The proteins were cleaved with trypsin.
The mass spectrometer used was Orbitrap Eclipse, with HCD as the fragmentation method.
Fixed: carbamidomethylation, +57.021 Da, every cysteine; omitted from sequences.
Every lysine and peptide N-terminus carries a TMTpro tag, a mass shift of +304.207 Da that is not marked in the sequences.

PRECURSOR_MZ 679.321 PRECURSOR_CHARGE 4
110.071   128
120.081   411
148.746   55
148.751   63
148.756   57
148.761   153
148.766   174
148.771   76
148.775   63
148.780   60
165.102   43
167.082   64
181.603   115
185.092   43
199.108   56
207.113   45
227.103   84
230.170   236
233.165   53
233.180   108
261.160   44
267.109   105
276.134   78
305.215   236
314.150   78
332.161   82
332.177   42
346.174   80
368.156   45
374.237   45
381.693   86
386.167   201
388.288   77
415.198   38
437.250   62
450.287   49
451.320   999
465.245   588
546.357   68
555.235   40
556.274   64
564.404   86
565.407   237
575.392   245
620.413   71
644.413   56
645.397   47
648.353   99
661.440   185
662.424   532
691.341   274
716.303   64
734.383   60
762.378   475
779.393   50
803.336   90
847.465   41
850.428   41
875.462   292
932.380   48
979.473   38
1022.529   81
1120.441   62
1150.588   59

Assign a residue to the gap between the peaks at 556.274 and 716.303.
Difference 160.029, in line with cysteine (C) with carbamidomethylation (residue mass 160.031).

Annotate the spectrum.
465.245 → b1
762.378 → b4
120.081 → Imm-F
875.462 → b5
691.341 → b3
305.215 → cleaved tag
386.167 → y3
110.071 → Imm-H
803.336 → y7
332.161 → internal-PSF
1022.529 → b6
314.150 → internal-PSF-H2O
716.303 → y6
556.274 → y5
1120.441 → y10
437.250 → a1
734.383 → a4
1150.588 → b7
932.380 → y8
368.156 → y3-H2O
847.465 → a5

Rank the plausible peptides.
CPEALFQPSFLGMESCGIHET (firm)